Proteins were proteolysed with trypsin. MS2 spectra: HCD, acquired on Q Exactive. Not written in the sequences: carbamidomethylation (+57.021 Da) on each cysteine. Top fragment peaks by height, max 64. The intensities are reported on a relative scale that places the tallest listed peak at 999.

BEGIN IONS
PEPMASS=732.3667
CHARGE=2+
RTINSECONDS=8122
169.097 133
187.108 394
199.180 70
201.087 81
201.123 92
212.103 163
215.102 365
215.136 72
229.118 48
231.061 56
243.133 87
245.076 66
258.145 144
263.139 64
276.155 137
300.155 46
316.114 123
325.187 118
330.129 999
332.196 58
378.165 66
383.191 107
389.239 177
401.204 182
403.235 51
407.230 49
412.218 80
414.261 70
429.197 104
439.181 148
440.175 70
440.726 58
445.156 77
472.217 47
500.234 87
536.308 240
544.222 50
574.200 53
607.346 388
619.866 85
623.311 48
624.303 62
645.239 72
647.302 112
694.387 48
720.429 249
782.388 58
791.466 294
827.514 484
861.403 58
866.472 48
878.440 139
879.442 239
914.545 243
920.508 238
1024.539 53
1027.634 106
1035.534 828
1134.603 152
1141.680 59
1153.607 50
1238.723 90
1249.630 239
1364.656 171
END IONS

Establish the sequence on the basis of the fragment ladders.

Charge 2+ and m/z 732.3667 put the neutral mass of the precursor at 1462.719 Da.

In the y series, reading runs from the C-terminus and begins at water plus a proton (19.018):
y2 276.155: +257.137 = a gap that fits E + K, or R + T (order open)
y3 389.239: +113.084 = L/I
y4 536.308: +147.069 = F
y5 607.346: +71.038 = A
y6 720.429: +113.083 = L/I
y7 791.466: +71.037 = A
y8 920.508: +129.042 = E
y9 1035.534: +115.026 = D
y10 1134.603: +99.069 = V
y11 1249.630: +115.027 = D
y12 1364.656: +115.026 = D
The whole peptide (MH+) lies 99.07 above the last y ion, matching V

b ions in order from the N-terminus, measured from a proton (1.007):
b2 215.102: +214.095 = a gap that fits D + V (order open)
b3 330.129: +115.027 = D
b4 429.197: +99.068 = V
b5 544.222: +115.025 = D

These singly charged ions give only part of the sequence: VDDVDEALAFL[257.137 Da]. L stands for leucine or isoleucine, which have the same mass.

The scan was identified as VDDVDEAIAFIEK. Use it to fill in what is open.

257.137: EK, 257.138 by calculation
Whole peptide: calculated 1462.719 Da, measured 1462.719.

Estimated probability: 0.99
Fragment matches: y2 276.155; y3 389.239; y4 536.308; y5 607.346; y6 720.429; y7 791.466; y8 920.508; y9 1035.534; y10 1134.603; y11 1249.630; y12 1364.656; b2 215.102; b3 330.129; b4 429.197; b5 544.222; y2-H2O 258.145; a2 187.108; a4 401.204; internal-EA 201.087; internal-DD 231.061; internal-IE 243.133; internal-DE 245.076; internal-DEA 316.114; internal-IAF 332.196; internal-AIAF 403.235; internal-DDVD 445.156